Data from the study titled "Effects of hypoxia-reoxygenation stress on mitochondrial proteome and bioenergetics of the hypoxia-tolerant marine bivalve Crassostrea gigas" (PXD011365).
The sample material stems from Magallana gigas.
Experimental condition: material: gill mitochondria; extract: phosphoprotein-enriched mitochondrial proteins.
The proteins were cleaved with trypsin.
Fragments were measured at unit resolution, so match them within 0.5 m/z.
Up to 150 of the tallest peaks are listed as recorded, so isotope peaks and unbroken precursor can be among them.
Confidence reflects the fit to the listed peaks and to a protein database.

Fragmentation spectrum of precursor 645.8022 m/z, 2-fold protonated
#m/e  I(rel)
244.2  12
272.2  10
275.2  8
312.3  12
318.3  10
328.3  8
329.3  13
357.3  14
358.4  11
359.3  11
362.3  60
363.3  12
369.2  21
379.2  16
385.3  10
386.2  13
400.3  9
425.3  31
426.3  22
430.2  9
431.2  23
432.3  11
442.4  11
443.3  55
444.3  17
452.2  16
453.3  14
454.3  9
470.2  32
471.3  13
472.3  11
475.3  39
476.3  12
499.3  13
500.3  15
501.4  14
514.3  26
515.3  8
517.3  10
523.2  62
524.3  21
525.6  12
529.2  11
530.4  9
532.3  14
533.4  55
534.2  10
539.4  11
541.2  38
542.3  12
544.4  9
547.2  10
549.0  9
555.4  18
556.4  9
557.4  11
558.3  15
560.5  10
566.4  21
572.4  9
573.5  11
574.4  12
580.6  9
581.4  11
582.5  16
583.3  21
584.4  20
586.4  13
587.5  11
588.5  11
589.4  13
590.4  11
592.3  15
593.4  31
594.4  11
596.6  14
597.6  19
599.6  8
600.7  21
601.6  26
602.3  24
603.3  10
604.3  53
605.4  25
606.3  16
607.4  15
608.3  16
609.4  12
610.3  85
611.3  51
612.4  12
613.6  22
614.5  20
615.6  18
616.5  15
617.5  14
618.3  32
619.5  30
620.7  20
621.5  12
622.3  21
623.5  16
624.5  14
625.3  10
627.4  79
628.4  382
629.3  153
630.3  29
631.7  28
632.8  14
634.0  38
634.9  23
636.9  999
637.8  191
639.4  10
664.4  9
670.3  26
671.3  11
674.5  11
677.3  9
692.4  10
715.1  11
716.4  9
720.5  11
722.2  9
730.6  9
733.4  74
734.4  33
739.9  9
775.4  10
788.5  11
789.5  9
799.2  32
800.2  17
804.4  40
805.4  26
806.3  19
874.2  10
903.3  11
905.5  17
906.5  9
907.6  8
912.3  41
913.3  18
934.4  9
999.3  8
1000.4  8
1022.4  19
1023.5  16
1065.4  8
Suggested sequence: QPC[+57.0215]TAEELSQK, probability 0.99
Mods: carbamidomethylation on C3 | Calculated monoisotopic mass: 1289.5922 Da | Mass error: -1.8 ppm | Matched intensity: 38% | Residues whose order the peaks leave open: Q1-P2, C3-T4, S9-K11
Peak labels:
- 362.3: y_3
- 363.3: y_3 isotope
- 369.2: b_3-NH3
- 470.2: b_4-NH3
- 471.3: b_4-NH3 isotope
- 475.3: y_4
- 476.3: y_4 isotope
- 533.4: y_9²⁺
- 541.2: b_5-NH3
- 542.3: b_5-NH3 isotope
- 604.3: y_5
- 605.4: y_5 isotope
- 636.9: prec-H2O²⁺
- 670.3: b_6-NH3
- 671.3: b_6-NH3 isotope
- 733.4: y_6
- 734.4: y_6 isotope
- 799.2: b_7-NH3
- 800.2: b_7-NH3 isotope
- 804.4: y_7
- 805.4: y_7 isotope
- 912.3: b_8-NH3
- 913.3: b_8-NH3 isotope